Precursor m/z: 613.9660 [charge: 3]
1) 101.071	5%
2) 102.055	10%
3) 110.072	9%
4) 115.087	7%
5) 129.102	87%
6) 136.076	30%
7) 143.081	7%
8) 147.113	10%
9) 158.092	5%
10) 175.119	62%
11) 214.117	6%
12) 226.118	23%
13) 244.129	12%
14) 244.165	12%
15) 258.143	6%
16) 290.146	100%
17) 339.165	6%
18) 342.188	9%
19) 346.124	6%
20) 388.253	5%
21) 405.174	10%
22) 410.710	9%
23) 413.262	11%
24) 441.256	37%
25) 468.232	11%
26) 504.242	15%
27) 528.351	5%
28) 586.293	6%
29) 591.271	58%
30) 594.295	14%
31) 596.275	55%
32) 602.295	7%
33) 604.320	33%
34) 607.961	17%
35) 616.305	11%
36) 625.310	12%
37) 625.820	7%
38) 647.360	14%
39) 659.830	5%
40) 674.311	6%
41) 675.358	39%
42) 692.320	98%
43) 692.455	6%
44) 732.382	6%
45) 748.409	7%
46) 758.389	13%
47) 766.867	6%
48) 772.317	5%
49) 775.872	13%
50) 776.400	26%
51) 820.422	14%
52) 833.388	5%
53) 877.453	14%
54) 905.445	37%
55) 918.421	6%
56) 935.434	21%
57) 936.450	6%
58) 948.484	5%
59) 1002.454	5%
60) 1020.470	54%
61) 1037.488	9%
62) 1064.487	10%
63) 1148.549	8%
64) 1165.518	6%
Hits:
* RGQVYATEDKTSVDDR - 99%
Modified residues: none; Molecular formula: C75H122N24O30; Theoretical neutral mass: 1838.8759 Da; Intensity explained: 74%; Cleavages seen: 13 of 15; Source protein: Popeye domain-containing protein 1 (Popdc1, Q9ES83); Protein positions: 157-172; Protein's organism: Mus musculus; Measured neutral mass: 1838.876 Da; Order not fixed by the main ion series: R1-Q3
What each peak is:
101.071  imm Q
102.055  imm E
136.076  imm Y
158.092  y1-NH3+
175.119  y1+
244.129  int. DK
290.146  y2+
342.188  b3+
346.124  int. TED
405.174  y3+
410.710  y7++
413.262  a4+
441.256  b4+
468.232  y8++
504.242  y4+
591.271  y5+
604.320  b5+
607.961  p-H2O+++
616.305  b11-H2O++
625.310  b11++
647.360  a6+
659.830  b12-H2O++
674.311  y6-H2O+
675.358  b6+
692.320  y6+
748.409  a7+
758.389  b7-H2O+
766.867  b14-H2O++
775.872  b14++
776.400  b7+
820.422  y7+
833.388  b15++
877.453  a8+
905.445  b8+
918.421  y8-NH3+
935.434  y8+
1002.454  b9-H2O+
1020.470  b9+
1064.487  y9+
1148.549  b10+
1165.518  y10+

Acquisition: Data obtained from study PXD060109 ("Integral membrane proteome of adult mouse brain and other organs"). In terms of species, the sample is from Mus musculus. Sample details: genotype: wild type; material: heart; extract: integral membrane fraction (carbonate-extracted); time: adult. Cleaved with trypsin.